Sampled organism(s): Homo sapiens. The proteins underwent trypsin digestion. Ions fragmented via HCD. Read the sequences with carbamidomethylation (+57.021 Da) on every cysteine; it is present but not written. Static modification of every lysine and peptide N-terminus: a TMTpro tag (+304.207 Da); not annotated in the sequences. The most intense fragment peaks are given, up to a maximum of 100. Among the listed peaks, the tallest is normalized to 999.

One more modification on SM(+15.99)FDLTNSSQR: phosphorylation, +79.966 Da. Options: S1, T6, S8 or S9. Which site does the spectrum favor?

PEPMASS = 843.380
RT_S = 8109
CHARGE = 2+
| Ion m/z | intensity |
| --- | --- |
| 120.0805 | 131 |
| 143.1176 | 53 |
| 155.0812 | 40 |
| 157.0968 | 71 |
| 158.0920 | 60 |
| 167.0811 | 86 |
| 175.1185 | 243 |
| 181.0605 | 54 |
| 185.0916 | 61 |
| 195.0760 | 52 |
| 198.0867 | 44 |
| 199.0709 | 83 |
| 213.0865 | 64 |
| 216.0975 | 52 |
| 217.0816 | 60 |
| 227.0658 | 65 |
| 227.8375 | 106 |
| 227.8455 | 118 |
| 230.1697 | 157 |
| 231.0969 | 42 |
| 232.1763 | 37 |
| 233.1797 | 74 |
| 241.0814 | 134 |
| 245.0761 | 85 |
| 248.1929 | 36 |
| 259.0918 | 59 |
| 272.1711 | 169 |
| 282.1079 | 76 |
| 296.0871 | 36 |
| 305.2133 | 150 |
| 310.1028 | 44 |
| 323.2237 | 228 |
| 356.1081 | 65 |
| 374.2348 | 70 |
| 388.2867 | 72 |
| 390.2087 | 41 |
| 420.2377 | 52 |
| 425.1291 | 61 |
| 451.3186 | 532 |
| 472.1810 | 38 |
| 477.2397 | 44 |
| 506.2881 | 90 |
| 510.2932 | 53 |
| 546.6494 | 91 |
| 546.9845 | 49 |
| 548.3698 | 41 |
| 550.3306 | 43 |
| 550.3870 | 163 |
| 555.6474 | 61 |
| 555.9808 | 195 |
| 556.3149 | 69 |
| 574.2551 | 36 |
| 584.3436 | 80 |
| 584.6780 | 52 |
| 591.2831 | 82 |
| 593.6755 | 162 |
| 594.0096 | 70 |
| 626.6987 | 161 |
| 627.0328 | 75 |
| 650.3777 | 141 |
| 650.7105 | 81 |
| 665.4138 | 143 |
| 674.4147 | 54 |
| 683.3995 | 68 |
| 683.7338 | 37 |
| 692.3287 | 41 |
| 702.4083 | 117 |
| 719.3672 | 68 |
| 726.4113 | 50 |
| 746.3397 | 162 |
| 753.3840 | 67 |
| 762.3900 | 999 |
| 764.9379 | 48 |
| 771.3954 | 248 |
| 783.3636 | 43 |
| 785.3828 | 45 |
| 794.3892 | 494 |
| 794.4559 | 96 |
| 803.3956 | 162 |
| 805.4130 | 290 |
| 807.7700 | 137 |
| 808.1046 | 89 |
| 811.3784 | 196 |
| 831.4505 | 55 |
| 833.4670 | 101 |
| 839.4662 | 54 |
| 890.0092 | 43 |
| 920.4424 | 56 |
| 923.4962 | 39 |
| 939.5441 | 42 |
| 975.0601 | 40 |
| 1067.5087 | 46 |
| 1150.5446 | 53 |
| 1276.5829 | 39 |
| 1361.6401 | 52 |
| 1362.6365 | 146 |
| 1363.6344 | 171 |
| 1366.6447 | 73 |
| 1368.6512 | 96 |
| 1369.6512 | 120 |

The modification is on S1: S(+79.97)M(+15.99)FDLTNSSQR. Ion evidence (y7 at 805.4130, y8 at 920.4424 and y9 at 1067.5087) fits S1, not T6. The ion evidence from y5 at 591.2831, y7 at 805.4130 and y8 at 920.4424 matches a modified S1 and not a modification on S8. Supporting ion data: y5 at 591.2831, y7 at 805.4130 and y8 at 920.4424. Fit: S1, not S9.

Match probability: 0.99
Identified fragments: 175.1185 -> y1, 390.2087 -> y3, 477.2397 -> y4, 591.2831 -> y5, 692.3287 -> y6, 805.4130 -> y7, 920.4424 -> y8, 1067.5087 -> y9, 158.0920 -> y1-17, 574.2551 -> y5-17, 1150.5446 -> y10-64, 783.3636 -> b4-98, 794.3892 -> parent-98^2, 811.3784 -> parent-64^2, 120.0805 -> imm F, 305.2133 -> whole tag